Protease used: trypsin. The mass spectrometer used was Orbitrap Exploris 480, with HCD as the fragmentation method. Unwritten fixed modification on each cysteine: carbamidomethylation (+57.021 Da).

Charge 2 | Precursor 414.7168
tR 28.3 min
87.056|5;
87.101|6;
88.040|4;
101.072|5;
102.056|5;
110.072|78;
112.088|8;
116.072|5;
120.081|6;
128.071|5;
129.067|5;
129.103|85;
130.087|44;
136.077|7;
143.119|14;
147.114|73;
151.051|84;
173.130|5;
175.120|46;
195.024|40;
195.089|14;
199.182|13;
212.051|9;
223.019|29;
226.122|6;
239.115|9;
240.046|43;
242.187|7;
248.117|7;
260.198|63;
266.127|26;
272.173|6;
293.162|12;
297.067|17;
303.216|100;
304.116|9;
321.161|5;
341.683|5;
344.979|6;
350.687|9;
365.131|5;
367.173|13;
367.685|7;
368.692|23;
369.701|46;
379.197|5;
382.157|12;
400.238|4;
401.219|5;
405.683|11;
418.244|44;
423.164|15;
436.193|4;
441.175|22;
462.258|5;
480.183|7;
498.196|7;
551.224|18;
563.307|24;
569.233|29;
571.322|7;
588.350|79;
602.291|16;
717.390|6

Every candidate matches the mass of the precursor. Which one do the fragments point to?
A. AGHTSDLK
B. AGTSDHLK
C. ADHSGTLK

It is A, AGHTSDLK.

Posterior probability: 0.99
Assigned peaks: 129.103 = y1-18 | 110.072 = imm. H | 147.114 = y1 | 260.198 = y2 | 130.087 = y1-17 | 569.233 = b6 | 266.127 = b3 | 563.307 = y5 | 441.175 = int(HTSD) | 551.224 = b6-18 | 367.173 = b4 | 350.687 = y6^2+ | 304.116 = int(TSD) | 242.187 = y2-18 | 248.117 = b3-18 | 462.258 = y4 | 101.072 = a2 | 341.683 = y6-18^2+ | 379.197 = y7^2+ | 129.067 = b2 | 88.040 = imm. D | 436.193 = b5-18